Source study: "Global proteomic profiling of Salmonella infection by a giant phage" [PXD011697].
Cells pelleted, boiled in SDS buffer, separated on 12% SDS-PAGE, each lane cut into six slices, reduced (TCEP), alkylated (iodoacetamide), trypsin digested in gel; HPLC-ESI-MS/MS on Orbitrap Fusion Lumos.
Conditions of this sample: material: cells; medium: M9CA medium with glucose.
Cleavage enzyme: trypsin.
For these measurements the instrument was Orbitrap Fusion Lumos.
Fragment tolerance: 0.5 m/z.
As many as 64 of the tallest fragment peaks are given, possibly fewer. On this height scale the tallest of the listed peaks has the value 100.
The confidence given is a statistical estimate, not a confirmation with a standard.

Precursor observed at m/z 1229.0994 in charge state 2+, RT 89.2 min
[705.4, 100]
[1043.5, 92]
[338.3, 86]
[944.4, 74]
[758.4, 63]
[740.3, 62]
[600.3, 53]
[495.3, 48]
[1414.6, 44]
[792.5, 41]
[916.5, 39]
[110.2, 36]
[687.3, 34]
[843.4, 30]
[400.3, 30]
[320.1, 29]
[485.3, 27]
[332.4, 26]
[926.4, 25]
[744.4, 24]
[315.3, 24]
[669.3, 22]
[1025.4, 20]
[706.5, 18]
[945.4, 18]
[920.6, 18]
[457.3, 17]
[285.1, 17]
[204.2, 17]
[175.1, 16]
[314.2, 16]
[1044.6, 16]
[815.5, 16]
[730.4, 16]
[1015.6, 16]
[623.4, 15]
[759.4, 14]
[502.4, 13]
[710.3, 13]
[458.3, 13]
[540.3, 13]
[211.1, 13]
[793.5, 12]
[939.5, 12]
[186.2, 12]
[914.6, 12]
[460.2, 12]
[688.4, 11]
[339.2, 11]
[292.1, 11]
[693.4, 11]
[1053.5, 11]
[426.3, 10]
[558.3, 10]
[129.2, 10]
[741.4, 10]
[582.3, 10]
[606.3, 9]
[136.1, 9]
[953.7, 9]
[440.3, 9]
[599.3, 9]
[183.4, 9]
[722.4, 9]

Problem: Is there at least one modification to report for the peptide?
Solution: No, there is none to report.

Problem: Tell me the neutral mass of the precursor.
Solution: With 1.00728 as the proton mass, (m/z − 1.00728) × 2 = 2456.184 Da.

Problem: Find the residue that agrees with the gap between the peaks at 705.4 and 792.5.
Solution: Gap 87.1: serine (S), residue mass 87.0.

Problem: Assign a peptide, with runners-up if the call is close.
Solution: SIHFDSAWVPYTNFSPIYQGK, 0.99

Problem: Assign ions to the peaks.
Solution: y(6) at 705.4; b(9) at 1043.5; b(3) at 338.3; b(8) at 944.4; b(7) at 758.4; b(7)-H2O at 740.3; b(5) at 600.3; y(4) at 495.3; y(12) at 1414.6; y(7) at 792.5; a(8) at 916.5; imm H at 110.2; b(6) at 687.3; b(3)-H2O at 320.1; b(4) at 485.3; y(3) at 332.4; b(8)-H2O at 926.4; y(3)-NH3 at 315.3; b(6)-H2O at 669.3; b(9)-H2O at 1025.4; y(6) M+1 at 706.5; b(8) M+1 at 945.4; a(4) at 457.3; y(2) at 204.2; y(3)-H2O at 314.2; b(9) M+1 at 1044.6; a(7) at 730.4; a(9) at 1015.6; b(7) M+1 at 759.4; y(7) M+1 at 793.5; y(8) at 939.5; y(2)-H2O at 186.2; y(9) at 1053.5; y(1)-H2O at 129.2; b(7)-H2O M+1 at 741.4; b(5)-H2O at 582.3; imm Y at 136.1

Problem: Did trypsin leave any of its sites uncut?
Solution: Zero missed sites.

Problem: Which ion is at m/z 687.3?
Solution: Peak at m/z 687.3, assigned b(6): the first 6 residues (SIHFDS), charge 1+.

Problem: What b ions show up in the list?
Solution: b3, b4, b5, b6, b7, b8 and b9.